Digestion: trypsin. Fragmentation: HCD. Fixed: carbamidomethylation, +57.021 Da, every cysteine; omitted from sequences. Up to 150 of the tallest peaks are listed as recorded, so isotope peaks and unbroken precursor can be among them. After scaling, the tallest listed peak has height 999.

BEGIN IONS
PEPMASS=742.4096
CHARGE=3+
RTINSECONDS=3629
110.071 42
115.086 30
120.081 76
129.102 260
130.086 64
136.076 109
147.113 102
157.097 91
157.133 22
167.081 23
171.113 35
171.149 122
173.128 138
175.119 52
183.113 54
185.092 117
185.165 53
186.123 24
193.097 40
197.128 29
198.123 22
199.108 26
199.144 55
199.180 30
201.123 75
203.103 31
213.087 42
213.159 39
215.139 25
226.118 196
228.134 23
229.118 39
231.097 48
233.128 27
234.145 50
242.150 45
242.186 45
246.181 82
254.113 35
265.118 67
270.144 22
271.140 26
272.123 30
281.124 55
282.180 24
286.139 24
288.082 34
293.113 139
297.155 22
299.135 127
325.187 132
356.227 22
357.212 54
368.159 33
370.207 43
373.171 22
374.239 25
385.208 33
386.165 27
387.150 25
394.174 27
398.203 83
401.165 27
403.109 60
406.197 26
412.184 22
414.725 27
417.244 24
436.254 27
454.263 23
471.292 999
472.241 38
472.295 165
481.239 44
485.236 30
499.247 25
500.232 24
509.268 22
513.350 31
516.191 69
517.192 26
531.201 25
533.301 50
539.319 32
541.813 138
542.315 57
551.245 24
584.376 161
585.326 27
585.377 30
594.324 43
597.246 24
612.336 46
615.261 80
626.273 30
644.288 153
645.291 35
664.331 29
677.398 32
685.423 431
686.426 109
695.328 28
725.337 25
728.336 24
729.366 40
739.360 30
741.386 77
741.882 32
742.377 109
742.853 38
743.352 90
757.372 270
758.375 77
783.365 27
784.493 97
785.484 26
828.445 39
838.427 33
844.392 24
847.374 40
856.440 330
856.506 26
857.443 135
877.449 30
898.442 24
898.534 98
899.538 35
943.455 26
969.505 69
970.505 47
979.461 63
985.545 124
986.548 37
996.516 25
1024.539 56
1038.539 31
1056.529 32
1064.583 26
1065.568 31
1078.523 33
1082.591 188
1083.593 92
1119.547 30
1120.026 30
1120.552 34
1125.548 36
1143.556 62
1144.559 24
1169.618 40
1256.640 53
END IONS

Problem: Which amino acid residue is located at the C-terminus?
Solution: Lysine [K].

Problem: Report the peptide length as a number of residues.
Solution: Residues: 21.

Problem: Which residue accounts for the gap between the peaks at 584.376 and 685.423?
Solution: A difference of 101.047 is observed; it matches threonine (T), residue mass 101.048.

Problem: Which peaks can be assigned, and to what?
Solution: 129.102 y1-H2O; 130.086 y1-NH3; 147.113 y1; 157.097 internal SP-CO; 167.081 internal SP-H2O; 173.128 internal LS-CO; 183.113 internal LS-H2O; 185.092 internal SP; 185.165 internal LV-CO; 197.128 internal TL-H2O; 198.123 internal PQ-CO; 201.123 internal LS; 213.159 internal LV; 215.139 internal TL; 226.118 internal PQ; 228.134 internal QV; 229.118 internal DL; 242.186 b2; 246.181 y2; 254.113 internal SSP-H2O; 272.123 internal SSP; 281.124 internal PSN-H2O; 286.139 internal GDL; 288.082 internal DN(deam)G; 299.135 internal PSN; 325.187 internal PQV; 356.227 y3-H2O; 357.212 b3; 374.239 y3; 385.208 internal GDLV; 386.165 internal SPSN; 398.203 internal PSNV; 401.165 internal N(deam)GDL; 403.109 internal DN(deam)GD; 454.263 y4-NH3; 471.292 y4; 472.241 b4; 472.295 y4 isotope; 499.247 internal PSNVT; 533.301 y10-NH3^2+; 541.813 y10^2+; 542.315 y10^2+ isotope; 584.376 y5; 585.326 y11^2+; 585.377 y5 isotope; 612.336 internal PSNVTL; 626.273 b6-H2O; 644.288 b6; 645.291 b6 isotope; 685.423 y6; 686.426 y6 isotope; 739.360 b7-H2O; 757.372 b7; 758.375 b7 isotope; 784.493 y7; 828.445 a8; 838.427 b8-H2O; 856.440 b8; 857.443 b8 isotope; 898.534 y8; 899.538 y8 isotope; 1038.539 b10-H2O

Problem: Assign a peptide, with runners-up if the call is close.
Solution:
1. IKDN(deam)GDLVLSSPSNVTLPQVK | 0.99

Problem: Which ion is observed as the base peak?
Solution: At m/z 471.292: y4, corresponding to the last 4 residues (PQVK), charge 1+.

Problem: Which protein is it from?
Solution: Glucocorticoid receptor (NR3C1, P04150), residues 257 to 277.

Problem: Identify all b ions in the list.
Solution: b2, b3, b4, b6, b7 and b8.